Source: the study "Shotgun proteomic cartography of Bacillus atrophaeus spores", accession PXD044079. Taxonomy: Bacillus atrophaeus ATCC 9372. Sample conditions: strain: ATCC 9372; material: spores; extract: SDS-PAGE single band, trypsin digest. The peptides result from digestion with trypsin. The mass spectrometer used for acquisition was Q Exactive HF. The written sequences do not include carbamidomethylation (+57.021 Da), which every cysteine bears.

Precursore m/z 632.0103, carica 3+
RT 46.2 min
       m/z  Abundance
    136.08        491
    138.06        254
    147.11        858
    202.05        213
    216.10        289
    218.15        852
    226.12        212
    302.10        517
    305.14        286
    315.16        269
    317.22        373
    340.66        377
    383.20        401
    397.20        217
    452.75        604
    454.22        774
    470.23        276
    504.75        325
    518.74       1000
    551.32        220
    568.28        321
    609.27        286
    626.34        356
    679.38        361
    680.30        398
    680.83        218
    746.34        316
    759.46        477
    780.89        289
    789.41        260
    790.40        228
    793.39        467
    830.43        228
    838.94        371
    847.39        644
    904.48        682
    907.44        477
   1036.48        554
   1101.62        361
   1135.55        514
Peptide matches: {"HAREDAINEVKNTVVAK": 0.99}
Mods: none; Calculated monoisotopic mass: 1893.0068 Da; Explained intensity: 67%; Bond coverage: 9 of 16; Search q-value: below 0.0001; Protein match: Polyribonucleotide nucleotidyltransferase (pnp, A0ABM5LWP3); Position in protein: 264-280
Assignments: 147.11 y1 | 216.10 int. NT | 218.15 y2 | 305.14 b5^2 | 315.16 int. NTV | 317.22 y3 | 340.66 b6^2 | 397.20 b7^2 | 454.22 b8^2 | 518.74 b9^2 | 551.32 y10^2 | 568.28 b10^2 | 609.27 b5 | 626.34 precursor-17^3 | 680.30 b6 | 680.83 b12-17^2 | 759.46 y7 | 780.89 b14-17^2 | 789.41 b14^2 | 793.39 b7 | 830.43 b15-17^2 | 838.94 b15^2 | 907.44 b8 | 1036.48 b9 | 1101.62 y10 | 1135.55 b10